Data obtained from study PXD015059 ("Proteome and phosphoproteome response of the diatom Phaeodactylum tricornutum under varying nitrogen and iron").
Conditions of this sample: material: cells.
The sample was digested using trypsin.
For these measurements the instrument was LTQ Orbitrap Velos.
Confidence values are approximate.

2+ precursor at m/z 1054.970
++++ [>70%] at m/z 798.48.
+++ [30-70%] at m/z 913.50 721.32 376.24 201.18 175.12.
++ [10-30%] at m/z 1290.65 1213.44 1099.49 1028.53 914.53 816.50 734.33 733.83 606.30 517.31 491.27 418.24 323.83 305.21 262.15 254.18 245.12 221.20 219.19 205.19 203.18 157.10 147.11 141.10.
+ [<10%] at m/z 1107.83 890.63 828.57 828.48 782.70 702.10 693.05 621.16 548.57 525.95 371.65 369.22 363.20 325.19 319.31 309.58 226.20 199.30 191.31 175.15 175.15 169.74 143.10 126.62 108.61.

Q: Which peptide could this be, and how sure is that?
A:
#1 [iTRAQ8plex]-ADDDFDDDIS[Phospho]VVGVSR: firm

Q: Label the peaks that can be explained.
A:
int VG 157.10
y1 175.12
y2-NH3 245.12
y2 262.15
intact tag 305.21
b1 376.24
y4 418.24
b2 491.27
y5 517.31
b3 606.30
b4 721.32
y8-H3PO4 798.48
y9-H3PO4 913.50
y10-H3PO4 1028.53

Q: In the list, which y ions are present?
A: y1, y2, y4 and y5.